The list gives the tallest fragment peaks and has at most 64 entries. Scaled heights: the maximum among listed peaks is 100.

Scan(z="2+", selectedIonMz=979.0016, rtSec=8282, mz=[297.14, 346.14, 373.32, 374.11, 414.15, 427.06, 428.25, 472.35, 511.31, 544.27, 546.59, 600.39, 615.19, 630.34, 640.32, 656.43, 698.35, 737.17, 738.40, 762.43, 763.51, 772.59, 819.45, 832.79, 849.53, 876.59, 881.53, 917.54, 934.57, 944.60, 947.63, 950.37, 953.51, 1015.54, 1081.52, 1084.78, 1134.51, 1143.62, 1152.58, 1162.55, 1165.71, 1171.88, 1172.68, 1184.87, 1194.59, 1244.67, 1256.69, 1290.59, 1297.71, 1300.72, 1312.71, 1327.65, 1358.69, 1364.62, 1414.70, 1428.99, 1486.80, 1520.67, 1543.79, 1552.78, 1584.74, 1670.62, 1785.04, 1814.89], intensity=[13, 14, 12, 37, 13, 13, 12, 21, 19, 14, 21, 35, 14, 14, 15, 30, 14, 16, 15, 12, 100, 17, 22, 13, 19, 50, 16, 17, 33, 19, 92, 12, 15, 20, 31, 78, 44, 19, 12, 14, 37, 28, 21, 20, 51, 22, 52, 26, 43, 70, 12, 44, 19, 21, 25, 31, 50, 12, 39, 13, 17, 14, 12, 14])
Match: [+42.0106]-ASNVNEESHALYGAVVVR [near certain, 99%]
Calculated monoisotopic mass: 1955.9701 Da; Explained intensity: 41%; Protein: Synaptobrevin family protein (CGC20_22180, A0A3Q8IE03); Measured neutral mass: 1955.989 Da; Stretches of unproven order: A1-V4, N5-E6, E7-S8, V16-R18
What each peak is: 373.32: y3; 472.35: y4; 600.39: y6; 763.51: y7; 876.59: y8; 947.63: y9; 1084.78: y10; 1300.72: y12; 1543.79: y14; 772.59: y14 2+; 414.15: b4; 1081.52: b10; 1194.59: b11; 1414.70: b13; 1584.74: b15; 297.14: b3-H2O; 511.31: b5-NH3; 640.32: b6-NH3

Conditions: Species of origin: Leishmania donovani. Proteolysis was carried out with trypsin. Acquisition was done on LTQ Orbitrap Velos. The fragment scans are low resolution (about ±0.5 m/z).